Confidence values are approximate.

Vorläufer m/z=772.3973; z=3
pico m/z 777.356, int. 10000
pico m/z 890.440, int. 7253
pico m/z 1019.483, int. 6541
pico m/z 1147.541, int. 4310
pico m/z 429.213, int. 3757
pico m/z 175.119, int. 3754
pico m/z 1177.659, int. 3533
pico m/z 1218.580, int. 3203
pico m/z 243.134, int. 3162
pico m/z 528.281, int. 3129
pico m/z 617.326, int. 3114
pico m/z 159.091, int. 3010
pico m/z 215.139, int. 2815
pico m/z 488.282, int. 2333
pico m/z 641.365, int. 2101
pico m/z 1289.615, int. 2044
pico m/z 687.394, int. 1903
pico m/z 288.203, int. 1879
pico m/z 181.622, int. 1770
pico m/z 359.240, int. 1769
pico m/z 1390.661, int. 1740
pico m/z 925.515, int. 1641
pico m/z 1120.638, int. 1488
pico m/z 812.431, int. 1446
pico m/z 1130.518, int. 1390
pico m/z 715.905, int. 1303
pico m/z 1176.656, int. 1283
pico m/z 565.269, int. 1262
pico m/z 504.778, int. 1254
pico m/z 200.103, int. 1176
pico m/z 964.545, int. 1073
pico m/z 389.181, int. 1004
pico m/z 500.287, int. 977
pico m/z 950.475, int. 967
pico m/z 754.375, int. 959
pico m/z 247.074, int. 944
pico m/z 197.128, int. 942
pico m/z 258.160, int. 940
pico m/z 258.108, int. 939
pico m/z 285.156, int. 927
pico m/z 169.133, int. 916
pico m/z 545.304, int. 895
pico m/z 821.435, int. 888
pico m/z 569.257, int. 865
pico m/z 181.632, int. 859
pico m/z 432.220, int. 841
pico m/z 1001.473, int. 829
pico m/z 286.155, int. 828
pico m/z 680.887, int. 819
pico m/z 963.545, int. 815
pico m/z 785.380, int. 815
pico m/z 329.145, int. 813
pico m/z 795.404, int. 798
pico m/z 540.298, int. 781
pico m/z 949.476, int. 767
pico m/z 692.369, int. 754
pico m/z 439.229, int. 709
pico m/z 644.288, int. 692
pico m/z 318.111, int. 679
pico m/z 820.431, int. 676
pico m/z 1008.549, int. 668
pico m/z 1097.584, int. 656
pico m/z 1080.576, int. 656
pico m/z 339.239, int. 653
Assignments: 777.356 -> y6+; 890.440 -> y7+; 1019.483 -> y8+; 1147.541 -> y9+; 429.213 -> b3+; 175.119 -> y1+; 1218.580 -> y10+; 243.134 -> b2+; 528.281 -> b4+; 617.326 -> y5+; 159.091 -> Imm-W; 215.139 -> a2+; 488.282 -> y4+; 641.365 -> b5+; 1289.615 -> y11+; 288.203 -> y2+; 359.240 -> y3+; 1390.661 -> y12+; 925.515 -> b8+; 812.431 -> b7+; 1130.518 -> y9-NH3+; 565.269 -> y9-H2O++; 200.103 -> internal AQ; 389.181 -> y6++; 500.287 -> a4+; 258.160 -> internal WV-CO; 258.108 -> internal QE; 285.156 -> internal LGN; 1001.473 -> y8-H2O+; 286.155 -> internal WV; 329.145 -> internal AQE; 795.404 -> b7-NH3+; 1008.549 -> b9-H2O+; 1080.576 -> b10-NH3+
ID: LEWVLGNITAAQELC(cam)EEALR [99%]
Molecular formula: C101H163N27O33S
Theoretical neutral mass: 2314.1627 Da
Precursor mass error: +3.2 ppm
Bonds covered: 17 of 19
Precursor neutral mass: 2314.170 Da
Stretches of unproven order: L1-E2, G6-N7
Another precursor seems to contribute: FTLDC(cam)THPVEDGIMDAANFEQFLQER/4 at m/z 771.61, with 432.220 -> y3+; 545.304 -> y4+; 692.369 -> y5+; 820.431 -> y6+; 949.476 -> y7+

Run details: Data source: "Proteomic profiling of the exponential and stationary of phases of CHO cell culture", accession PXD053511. Taxonomy: Cricetulus griseus. The sample: strain: CHO-K1GS (non-antibody producing); material: cell pellet; medium: CD FortiCHO with 4 mM L-glutamine; treatment: cycloheximide before harvest; dose: 100 µg/ml for 5 min; time: 96 h (exponential phase). Peptides were generated by digestion with trypsin. Spectra were acquired by HCD fragmentation; the instrument was Orbitrap Eclipse.